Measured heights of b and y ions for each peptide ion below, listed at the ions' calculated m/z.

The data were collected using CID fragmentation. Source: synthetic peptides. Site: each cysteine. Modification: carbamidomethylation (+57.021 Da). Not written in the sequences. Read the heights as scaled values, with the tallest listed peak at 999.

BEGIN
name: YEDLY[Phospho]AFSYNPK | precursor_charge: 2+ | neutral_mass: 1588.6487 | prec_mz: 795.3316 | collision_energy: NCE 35
- 244.166 [70] [y2]
- 293.113 [150] [b2]
- 358.208 [130] [y3]
- 408.140 [350] [b3]
- 521.224 [220] [b4]
- 591.765 [60] [y9 2+]
- 608.304 [609] [y5]
- 649.279 [180] [y10 2+]
- 713.800 [50] [y11 2+]
- 755.372 [480] [y6]
- 764.254 [370] [b5]
- 826.409 [729] [y7]
- 835.291 [150] [b6]
- 982.359 [230] [b7]
- 1069.391 [999] [b8]
- 1182.523 [260] [y9]
- 1232.455 [80] [b9]
- 1297.550 [629] [y10]
- 1346.498 [160] [b10]
- 1426.593 [10] [y11]
- 1443.550 [20] [b11]
END

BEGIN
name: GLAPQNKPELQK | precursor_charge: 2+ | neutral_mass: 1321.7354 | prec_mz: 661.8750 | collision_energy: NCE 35
- 242.150 [20] [b3]
- 275.171 [10] [y2]
- 388.255 [30] [y3]
- 468.251 [70] [b9 2+]
- 524.793 [30] [b10 2+]
- 541.304 [999] [y9 2+]
- 576.822 [260] [y10 2+]
- 581.304 [10] [b6]
- 614.351 [100] [y5]
- 709.399 [10] [b7]
- 742.446 [20] [y6]
- 856.489 [50] [y7]
- 935.495 [60] [b9]
- 1048.579 [40] [b10]
- 1081.600 [90] [y9]
- 1176.637 [40] [b11]
END

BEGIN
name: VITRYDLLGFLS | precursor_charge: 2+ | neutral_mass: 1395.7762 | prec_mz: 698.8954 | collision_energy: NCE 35
- 219.134 [60] [y2]
- 366.202 [20] [y3]
- 423.224 [80] [y4]
- 431.245 [20] [b7 2+]
- 470.309 [20] [b4]
- 516.298 [20] [b9 2+]
- 536.308 [70] [y5]
- 589.832 [999] [b10 2+]
- 592.819 [20] [y10 2+]
- 633.372 [50] [b5]
- 646.374 [619] [b11 2+]
- 649.392 [50] [y6]
- 748.399 [50] [b6]
- 861.483 [130] [b7]
- 927.482 [20] [y8]
- 974.567 [430] [b8]
- 1031.588 [130] [b9]
- 1178.657 [519] [b10]
- 1184.631 [40] [y10]
END